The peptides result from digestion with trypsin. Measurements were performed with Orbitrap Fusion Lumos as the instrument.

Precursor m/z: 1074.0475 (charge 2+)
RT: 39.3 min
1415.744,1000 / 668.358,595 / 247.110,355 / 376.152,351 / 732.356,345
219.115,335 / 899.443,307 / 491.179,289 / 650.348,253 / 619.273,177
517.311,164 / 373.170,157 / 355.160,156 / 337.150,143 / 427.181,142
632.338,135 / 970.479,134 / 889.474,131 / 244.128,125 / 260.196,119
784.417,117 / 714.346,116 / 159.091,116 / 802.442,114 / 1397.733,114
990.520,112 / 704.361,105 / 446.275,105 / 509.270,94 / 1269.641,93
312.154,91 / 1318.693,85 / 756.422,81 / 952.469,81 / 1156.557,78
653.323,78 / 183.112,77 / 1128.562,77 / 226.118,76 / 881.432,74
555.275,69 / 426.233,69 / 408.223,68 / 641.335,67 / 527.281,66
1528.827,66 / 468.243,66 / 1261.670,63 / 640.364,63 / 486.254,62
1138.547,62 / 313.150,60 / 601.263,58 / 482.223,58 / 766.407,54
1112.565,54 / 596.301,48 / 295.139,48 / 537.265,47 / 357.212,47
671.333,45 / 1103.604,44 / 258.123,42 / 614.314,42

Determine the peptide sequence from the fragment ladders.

Precursor record: m/z 1074.0475 | charge 2+ | neutral mass 2146.080 Da.

y ions: C-terminus first, starting mass water plus a proton (19.018):
y2 260.196: +241.178 = a gap, perhaps K + L/I
y3 446.275: +186.079 = W
y4 517.311: +71.036 = A
y5 632.338: +115.027 = D
y7 802.442: +170.104 = a gap, perhaps A + V, or G + L/I
y8 889.474: +87.032 = S
y9 990.520: +101.046 = T
y10 1103.604: +113.084 = L/I
y12 1261.670: +158.066 = a gap, perhaps A + S, or G + T
y13 1318.693: +57.023 = G
y14 1415.744: +97.051 = P
y15 1528.827: +113.083 = L/I
Subtracting the last y ion from MH+: 618.26 = residues not identified by this step

The b ions, taken from the N-terminus, build up from a proton (1.007):
b2 247.110: +246.103 = a gap, perhaps M(+15.99) + V
b3 376.152: +129.042 = E
b4 491.179: +115.027 = D
b5 619.273: +128.094 = K
b6 732.356: +113.083 = L/I

Combined: [gap 246.103]EDKLPG[gap 158.066]LTS[gap 170.104]DAW[gap 241.178]. These steps give only the mass of each gap. L stands for leucine or isoleucine, which have the same mass.

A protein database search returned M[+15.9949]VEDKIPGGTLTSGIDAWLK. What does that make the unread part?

- M[+15.9949]V: calculated 246.104, observed 246.103
- GT: calculated 158.069, observed 158.066
- GI: calculated 170.106, observed 170.104
- LK: calculated 241.179, observed 241.178
Total: 2146.098 Da calculated, 2146.080 Da from the precursor.

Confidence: 99%
Ion assignments: 1415.744 = y14, 668.358 = b6-CH4SO, 247.110 = b2, 376.152 = b3, 732.356 = b6, 219.115 = a2, 491.179 = b4, 619.273 = b5, 517.311 = y4, 373.170 = int. EDK, 355.160 = int. EDK-H2O, 427.181 = b4-CH4SO, 632.338 = y5, 889.474 = y8, 244.128 = int. DK, 260.196 = y2, 714.346 = b6-H2O, 159.091 = W immonium, 802.442 = y7, 1397.733 = y14-H2O, 990.520 = y9, 704.361 = a6, 446.275 = y3, 312.154 = b3-CH4SO, 1318.693 = y13, 183.112 = b2-CH4SO, 555.275 = b5-CH4SO, 426.233 = int. PGGTL, 527.281 = int. PGGTLT, 1528.827 = y15, 1261.670 = y12, 486.254 = int. EDKI, 313.150 = int. PGGT, 601.263 = b5-H2O, 357.212 = int. DKI, 1103.604 = y10, 258.123 = int. AW